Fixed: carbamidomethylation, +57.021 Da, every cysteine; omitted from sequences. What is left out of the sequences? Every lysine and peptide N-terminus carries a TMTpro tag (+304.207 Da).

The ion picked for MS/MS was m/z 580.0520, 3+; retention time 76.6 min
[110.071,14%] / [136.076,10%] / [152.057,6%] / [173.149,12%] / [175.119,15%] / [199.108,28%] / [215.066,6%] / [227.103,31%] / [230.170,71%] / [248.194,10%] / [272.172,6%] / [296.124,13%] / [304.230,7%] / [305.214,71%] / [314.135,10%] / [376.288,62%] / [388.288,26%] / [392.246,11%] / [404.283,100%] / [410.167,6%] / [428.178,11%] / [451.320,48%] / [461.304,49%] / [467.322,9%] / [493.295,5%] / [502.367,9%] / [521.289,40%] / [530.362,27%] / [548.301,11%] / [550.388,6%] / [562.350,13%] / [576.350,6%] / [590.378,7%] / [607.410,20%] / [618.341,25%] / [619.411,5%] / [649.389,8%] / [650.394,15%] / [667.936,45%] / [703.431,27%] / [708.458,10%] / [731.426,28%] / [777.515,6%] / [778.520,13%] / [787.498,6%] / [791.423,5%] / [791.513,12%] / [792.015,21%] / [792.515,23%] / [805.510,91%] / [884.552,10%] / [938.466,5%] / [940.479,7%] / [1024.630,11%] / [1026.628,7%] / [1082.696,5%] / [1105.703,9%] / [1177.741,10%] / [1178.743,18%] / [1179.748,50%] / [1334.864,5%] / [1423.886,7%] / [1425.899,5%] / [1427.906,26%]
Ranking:
  VPKPTGVK (confidence 0.99)
Calculated monoisotopic mass: 1737.1334 Da; Intensity explained: 38%; Backbone bonds with an ion: 7 of 7; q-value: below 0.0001; Taxon: Homo sapiens; Precursor neutral mass: 1737.134 Da
Fragment ions: 451.320: y1, 550.388: y2, 607.410: y3, 708.458: y4, 805.510: y5, 619.411: y6²⁺, 1334.864: y7, 667.936: y7²⁺, 404.283: b1, 467.322: b3²⁺, 590.378: y3-NH3, 787.498: y5-H2O, 376.288: a1, 884.552: internal-PKPTGV, 305.214: intact tag

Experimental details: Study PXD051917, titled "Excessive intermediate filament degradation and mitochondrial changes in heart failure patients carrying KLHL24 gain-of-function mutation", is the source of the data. This one is from Homo sapiens. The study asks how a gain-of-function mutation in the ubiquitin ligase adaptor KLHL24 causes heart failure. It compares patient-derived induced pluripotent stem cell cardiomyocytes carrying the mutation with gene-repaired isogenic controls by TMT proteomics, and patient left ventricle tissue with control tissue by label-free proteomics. The digestion used trypsin. Mass spectrometer: Orbitrap Exploris 480. Fragmentation method: HCD.